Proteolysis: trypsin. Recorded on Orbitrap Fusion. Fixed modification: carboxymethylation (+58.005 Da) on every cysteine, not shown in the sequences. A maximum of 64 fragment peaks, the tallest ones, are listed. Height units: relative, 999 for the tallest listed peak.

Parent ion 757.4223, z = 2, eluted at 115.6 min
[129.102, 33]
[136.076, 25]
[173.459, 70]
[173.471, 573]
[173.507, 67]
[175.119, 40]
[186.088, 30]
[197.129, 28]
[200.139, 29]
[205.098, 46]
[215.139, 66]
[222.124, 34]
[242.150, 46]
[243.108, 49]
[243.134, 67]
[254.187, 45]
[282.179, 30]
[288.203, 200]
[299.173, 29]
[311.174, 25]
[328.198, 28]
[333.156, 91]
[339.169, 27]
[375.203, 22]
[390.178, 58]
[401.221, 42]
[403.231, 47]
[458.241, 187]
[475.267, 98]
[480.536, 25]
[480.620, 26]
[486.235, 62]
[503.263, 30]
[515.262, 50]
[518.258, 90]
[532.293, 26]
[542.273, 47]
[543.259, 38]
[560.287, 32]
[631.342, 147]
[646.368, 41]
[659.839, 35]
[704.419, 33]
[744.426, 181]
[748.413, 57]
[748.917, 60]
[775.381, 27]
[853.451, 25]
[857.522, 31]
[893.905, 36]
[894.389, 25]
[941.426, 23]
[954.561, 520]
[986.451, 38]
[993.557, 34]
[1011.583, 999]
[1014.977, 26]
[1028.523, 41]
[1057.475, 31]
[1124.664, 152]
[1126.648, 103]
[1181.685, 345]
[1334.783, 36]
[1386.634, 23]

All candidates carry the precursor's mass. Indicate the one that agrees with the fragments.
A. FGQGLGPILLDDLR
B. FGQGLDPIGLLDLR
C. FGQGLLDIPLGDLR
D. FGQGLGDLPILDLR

Candidate A.

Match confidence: 0.99
Fragment assignments: 175.119 -> y1+; 186.088 -> int. GQ; 205.098 -> b2+; 243.108 -> int. GQG; 288.203 -> y2+; 299.173 -> int. QGL; 333.156 -> b3+; 390.178 -> b4+; 403.231 -> y3+; 475.267 -> a5+; 486.235 -> b5-NH3+; 503.263 -> b5+; 518.258 -> y4+; 542.273 -> b6-H2O+; 543.259 -> b6-NH3+; 560.287 -> b6+; 631.342 -> y5+; 646.368 -> y12-H2O++; 744.426 -> y6+; 748.413 -> precursor-H2O++; 748.917 -> precursor-NH3++; 954.561 -> y8+; 1011.583 -> y9+; 1124.664 -> y10+; 1181.685 -> y11+